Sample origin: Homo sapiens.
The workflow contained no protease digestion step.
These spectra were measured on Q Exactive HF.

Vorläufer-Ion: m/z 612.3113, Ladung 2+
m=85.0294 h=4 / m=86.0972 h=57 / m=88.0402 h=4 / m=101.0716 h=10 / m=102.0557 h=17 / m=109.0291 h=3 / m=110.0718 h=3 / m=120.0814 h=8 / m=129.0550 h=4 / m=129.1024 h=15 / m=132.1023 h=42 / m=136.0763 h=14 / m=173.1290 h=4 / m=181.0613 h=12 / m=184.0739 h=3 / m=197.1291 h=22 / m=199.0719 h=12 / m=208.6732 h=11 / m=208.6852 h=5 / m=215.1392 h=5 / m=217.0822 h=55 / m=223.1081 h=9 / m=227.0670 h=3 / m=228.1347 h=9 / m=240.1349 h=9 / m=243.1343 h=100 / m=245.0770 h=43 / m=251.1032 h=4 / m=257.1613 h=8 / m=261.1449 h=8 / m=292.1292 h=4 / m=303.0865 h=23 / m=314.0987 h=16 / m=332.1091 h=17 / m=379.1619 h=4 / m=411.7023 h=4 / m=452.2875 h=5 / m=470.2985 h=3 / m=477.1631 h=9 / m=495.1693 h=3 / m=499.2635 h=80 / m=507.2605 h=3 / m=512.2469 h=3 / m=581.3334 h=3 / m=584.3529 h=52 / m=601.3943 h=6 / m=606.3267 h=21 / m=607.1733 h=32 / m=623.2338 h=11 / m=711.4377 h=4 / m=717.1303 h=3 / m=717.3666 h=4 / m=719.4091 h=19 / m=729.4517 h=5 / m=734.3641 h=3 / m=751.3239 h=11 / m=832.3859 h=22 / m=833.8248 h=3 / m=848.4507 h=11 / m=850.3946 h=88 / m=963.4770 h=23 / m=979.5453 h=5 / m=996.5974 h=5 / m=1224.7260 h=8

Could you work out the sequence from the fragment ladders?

Charge 2+ and m/z 612.3113 put the neutral mass of the precursor at 1222.608 Da.

From the C-terminus, the y series, with water plus one proton (19.018) as its origin:
y1 132.1023: +113.0845 = L/I
y2 261.1449: +129.0426 = E
y? 601.3943: +340.2494 = residues not identified by this step
y? 729.4517: +128.0574 = Q
y? 979.5453: +250.0936 = a gap that may be C + F, or S + Y (this step gives no order)
Gap from the last y ion to MH+: 244.07 = a gap that may be D + E, or M(+15.99) + P (this step gives no order)

b ions read from the N-terminal end; the starting point is a proton (1.007):
b2 245.0770: +244.0697 = a gap that may be D + E, or M(+15.99) + P (this step gives no order)
b3 332.1091: +87.0321 = S
b4 495.1693: +163.0602 = Y
b5 623.2338: +128.0645 = Q
b6 751.3239: +128.0901 = K
b7 850.3946: +99.0707 = V
b8 963.4770: +113.0824 = L/I
Last b -> MH+ - H2O (whole peptide): 242.13 = a gap that may be E + L/I, or K + N (this step gives no order)

Reading, N- to C-terminus: [244.0697 Da]SYQKVLEL (unresolved stretches are given as masses). I and L are not distinguished.

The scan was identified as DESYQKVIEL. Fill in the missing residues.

- DE: calculated 244.070, observed 244.0697
Total: 1222.608 Da calculated, 1222.608 Da from the precursor.

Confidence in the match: high, 99%
Ions assigned: y1 132.10, y2 261.14, y5 601.39, y6 729.45, y8 979.55, b2 245.08, b3 332.11, b4 495.17, b5 623.23, b6 751.32, b7 850.39, b8 963.48, y2-H2O 243.13, y6-H2O 711.44, b2-H2O 227.07, b3-H2O 314.10, b4-H2O 477.16, b7-H2O 832.39, a1 88.04, a2 217.08, SY-CO internal 223.11, SY internal 251.10, QK internal 257.16, YQ internal 292.13, SYQ internal 379.16, KVIE internal 470.30, SYQK internal 507.26, imm L/I 86.10, imm Q 101.07, imm E 102.06, imm Y 136.08